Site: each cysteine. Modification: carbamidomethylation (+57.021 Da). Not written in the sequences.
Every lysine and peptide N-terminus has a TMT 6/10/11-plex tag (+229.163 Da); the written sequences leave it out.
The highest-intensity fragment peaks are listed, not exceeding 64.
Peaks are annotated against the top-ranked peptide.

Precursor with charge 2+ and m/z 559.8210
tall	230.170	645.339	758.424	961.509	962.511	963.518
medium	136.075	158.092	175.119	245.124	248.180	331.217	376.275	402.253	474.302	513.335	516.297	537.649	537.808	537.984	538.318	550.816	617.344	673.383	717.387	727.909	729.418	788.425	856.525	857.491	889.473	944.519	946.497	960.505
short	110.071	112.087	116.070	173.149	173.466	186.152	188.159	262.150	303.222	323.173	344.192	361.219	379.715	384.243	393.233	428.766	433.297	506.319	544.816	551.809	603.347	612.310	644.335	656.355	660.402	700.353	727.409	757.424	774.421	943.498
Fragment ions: 112.087 = Imm-R-NH3, 158.092 = y(1)-NH3+, 175.119 = y(1)+, 230.170 = tag ion, 245.124 = y(2)-NH3+, 262.150 = y(2)+, 303.222 = a(1)+, 331.217 = b(1)+, 344.192 = y(3)-NH3+, 361.219 = y(3)+, 384.243 = b(2)-H2O+, 402.253 = b(2)+, 474.302 = y(4)+, 516.297 = b(3)+, 550.816 = prec-H2O++, 603.347 = y(5)+, 617.344 = a(4)+, 645.339 = b(4)+, 717.387 = y(6)+, 758.424 = b(5)+, 788.425 = y(7)+, 857.491 = b(6)+, 944.519 = b(7)+
Leading candidate: TANELVSR
Reliability: 0.99
Molecular formula: C44[13C]4H84N13[15N]O16
Calculated monoisotopic mass: 1117.6294 Da
Precursor error: -1.8 ppm
Intensity explained: 46%
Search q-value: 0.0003
Protein: MICOS complex subunit MIC60 (CTHT_0073820, G0SHY5)
Order not fixed by the main ion series: none

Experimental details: Organism of origin: Thermochaetoides thermophila. Experimental condition: strain: CGMCC 3.17990; material: mycelium; medium: CCM medium; time: 3 days growth; temperature: 30, 50 and 55 °C mixed in one TMT set; fraction: 17. enzyme=trypsin. Spectra were recorded on Q Exactive Plus using HCD fragmentation.